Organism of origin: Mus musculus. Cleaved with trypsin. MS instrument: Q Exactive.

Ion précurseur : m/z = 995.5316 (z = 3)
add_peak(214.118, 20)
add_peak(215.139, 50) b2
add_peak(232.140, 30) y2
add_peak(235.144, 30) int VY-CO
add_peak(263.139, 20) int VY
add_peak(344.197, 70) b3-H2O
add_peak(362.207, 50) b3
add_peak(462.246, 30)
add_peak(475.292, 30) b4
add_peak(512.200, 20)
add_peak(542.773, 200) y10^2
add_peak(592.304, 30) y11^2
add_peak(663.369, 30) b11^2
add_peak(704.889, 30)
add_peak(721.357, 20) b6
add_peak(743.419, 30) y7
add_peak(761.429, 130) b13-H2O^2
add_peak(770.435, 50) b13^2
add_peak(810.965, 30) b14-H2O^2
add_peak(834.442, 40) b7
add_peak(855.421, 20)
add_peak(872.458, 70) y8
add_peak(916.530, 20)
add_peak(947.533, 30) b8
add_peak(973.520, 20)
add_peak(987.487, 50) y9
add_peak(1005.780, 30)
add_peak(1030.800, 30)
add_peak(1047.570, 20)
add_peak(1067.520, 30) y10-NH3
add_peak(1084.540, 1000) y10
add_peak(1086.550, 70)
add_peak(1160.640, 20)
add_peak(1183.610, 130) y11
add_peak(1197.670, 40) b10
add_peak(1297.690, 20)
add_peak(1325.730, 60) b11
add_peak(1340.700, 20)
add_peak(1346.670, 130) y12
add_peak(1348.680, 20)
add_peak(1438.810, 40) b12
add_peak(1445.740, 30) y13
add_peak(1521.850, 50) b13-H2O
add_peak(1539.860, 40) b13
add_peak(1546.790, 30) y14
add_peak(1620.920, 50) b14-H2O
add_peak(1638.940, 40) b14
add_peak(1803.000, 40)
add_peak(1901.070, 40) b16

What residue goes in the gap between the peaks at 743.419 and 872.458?
The separation is 129.039, consistent with glutamate (E) at residue mass 129.043.

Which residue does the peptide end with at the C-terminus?
R = arginine.

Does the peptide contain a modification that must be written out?
The answer is no.

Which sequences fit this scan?
ITFLMDLLIHQLTVYVPDENNAVLGR (0.99)

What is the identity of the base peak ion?
m/z 1084.540: y10, the last 10 residues (PDENNAVLGR), charge 1+.

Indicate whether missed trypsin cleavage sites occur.
Zero.

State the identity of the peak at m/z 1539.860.
The identity of the m/z 1539.860 peak is b13: the first 13 residues (ITFLMDLLIHQLT), charge 1+.